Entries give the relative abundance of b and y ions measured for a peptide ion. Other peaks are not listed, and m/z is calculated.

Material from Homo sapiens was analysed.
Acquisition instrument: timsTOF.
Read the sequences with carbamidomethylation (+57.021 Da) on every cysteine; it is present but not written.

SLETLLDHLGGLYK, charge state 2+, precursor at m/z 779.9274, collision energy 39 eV
(310.176,303) y2
(330.166,838) b3
(423.260,322) y3
(431.214,999) b4
(480.282,915) y4
(537.303,690) y5
(544.298,780) b5
(650.387,625) y6
(657.382,348) b6
(772.409,651) b7
(787.446,374) y7
(902.473,889) y8
(909.468,219) b8
(1015.557,767) y9
(1022.552,728) b9
(1079.573,786) b10
(1128.641,251) y10
(1136.595,322) b11
(1229.689,187) y11
(1249.679,239) b12
(1358.731,522) y12
(1412.742,239) b13

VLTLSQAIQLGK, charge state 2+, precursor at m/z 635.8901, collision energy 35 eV
(314.207,283) b3
(445.277,906) y4
(514.324,214) b5
(558.361,237) y5
(629.398,999) y6
(713.419,330) b7
(757.457,804) y7
(826.503,297) b8
(844.489,432) y8
(954.562,339) b9
(957.573,270) y9
(1058.620,297) y10

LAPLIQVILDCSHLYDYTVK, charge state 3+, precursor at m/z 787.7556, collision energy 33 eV
(395.265,405) b4
(508.349,483) b5
(636.408,464) b6
(643.298,999) y10^2
(700.811,725) y11^2
(788.383,242) y6
(813.895,372) y13^2
(863.429,620) y14^2
(927.459,646) y15^2
(984.001,405) y16^2
(1008.019,457) b17^2
(1040.543,431) y17^2
(1076.671,340) b10
(1089.069,575) y18^2
(1124.588,300) y19^2
(1285.588,235) y10